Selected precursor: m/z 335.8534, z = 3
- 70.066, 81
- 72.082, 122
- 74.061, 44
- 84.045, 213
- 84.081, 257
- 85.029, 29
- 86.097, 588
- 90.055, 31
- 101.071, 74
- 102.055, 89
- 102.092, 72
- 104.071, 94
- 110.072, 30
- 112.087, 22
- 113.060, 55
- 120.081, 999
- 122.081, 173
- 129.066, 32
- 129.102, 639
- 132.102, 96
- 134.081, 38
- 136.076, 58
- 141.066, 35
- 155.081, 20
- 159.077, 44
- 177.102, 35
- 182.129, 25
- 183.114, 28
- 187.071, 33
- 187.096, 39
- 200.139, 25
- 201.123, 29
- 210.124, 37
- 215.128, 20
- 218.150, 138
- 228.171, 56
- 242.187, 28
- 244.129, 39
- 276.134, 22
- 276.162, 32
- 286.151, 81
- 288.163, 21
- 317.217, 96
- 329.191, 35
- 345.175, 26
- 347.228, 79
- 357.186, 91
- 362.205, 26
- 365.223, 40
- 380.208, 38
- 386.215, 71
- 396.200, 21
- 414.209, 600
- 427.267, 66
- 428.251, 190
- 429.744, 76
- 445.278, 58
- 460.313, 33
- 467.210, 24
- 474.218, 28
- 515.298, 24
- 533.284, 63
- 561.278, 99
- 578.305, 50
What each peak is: 72.082 Imm-V, 84.045 Imm-E-H2O, 84.081 Imm-K-NH3, 90.055 y1, 101.071 Imm-Q, 102.055 Imm-E, 112.087 Imm-R-NH3, 120.081 Imm-F, 129.066 int. AG, 200.139 y2-H2O, 201.123 y2-NH3, 218.150 y2, 228.171 int. VK, 276.134 int. FQ, 286.151 b2, 288.163 y5-NH3++, 317.217 y3, 329.191 a3, 345.175 b6++, 357.186 b3, 386.215 a4, 396.200 b4-H2O, 414.209 b4, 427.267 y4-H2O, 428.251 y4-NH3, 445.278 y4, 533.284 a5, 561.278 b5
Top candidate: REAGFQVKA
Est. probability: 0.99
Alternatives: none found
Precursor mass error: -1.9 ppm
Intensity explained: 56%
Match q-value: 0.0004
Organism: Homo sapiens
Neutral mass: 1004.538 Da

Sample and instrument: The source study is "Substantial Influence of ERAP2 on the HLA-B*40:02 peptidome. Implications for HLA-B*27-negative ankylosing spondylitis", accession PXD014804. The sample was taken from Homo sapiens. The study asks how the aminopeptidase ERAP2 shapes the peptide repertoire presented by HLA-B*40:02, an MHC class I allele linked to ankylosing spondylitis. HLA-B*40:02-bound peptides from wild-type and CRISPR ERAP2-knockout C1R-B*40:02 transfectant cells were compared by label-free quantitative LC-MS/MS, with three independent preparations per cell line. Sample details: strain: HMy2.C1R transfected with HLA-B*40:02; material: B lymphoblastoid cells; extract: HLA class I-bound peptides (W6/32 immunoaffinity, acid elution). Digestion protocol: none (no protease). Instrument and fragmentation method: Q Exactive, HCD.